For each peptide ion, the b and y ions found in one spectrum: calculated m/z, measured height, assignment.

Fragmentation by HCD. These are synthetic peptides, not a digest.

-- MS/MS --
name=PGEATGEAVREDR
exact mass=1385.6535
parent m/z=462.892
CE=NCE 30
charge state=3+
m/z (Th), height, annotation
155.081, 12, b2
175.119, 7, y1
284.124, 5, b3
290.146, 5, y2
355.161, 2, b4
373.201, 3, y6++
466.233, 6, y8++
516.757, 13, y9++
552.276, 25, y10++
616.797, 24, y11++
645.308, 100, y12++

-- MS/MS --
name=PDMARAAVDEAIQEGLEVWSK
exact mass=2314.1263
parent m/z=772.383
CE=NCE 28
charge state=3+
m/z (Th), height, annotation
147.113, 12, y1
213.087, 8, b2
234.145, 18, y2
357.174, 6, b7++
420.224, 29, y3
464.221, 15, b9++
519.293, 20, y4
528.743, 51, b10++
538.275, 16, y9++
564.261, 100, b11++
594.817, 12, y10++
620.803, 14, b12++
648.335, 17, y5
684.832, 17, b13++
713.340, 8, b7
749.354, 23, b14++
761.419, 11, y6
777.865, 10, b15++
812.408, 12, b8
818.441, 58, y7
898.928, 7, b17++
927.435, 17, b9
947.483, 53, y8
1056.478, 15, b10
1075.542, 43, y9
1127.515, 56, b11
1188.626, 11, y10
1240.599, 28, b12

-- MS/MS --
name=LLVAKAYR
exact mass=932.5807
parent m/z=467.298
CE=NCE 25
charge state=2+
m/z (Th), height, annotation
175.119, 4, y1
227.175, 70, b2
269.161, 4, y4++
304.679, 7, y5++
326.244, 17, b3
338.182, 3, y2
354.214, 100, y6++
397.281, 6, b4
409.219, 22, y3
410.756, 50, y7++
525.376, 1, b5
537.314, 30, y4
596.413, 2, b6
608.352, 76, y5
707.420, 98, y6
759.476, 1, b7
820.504, 6, y7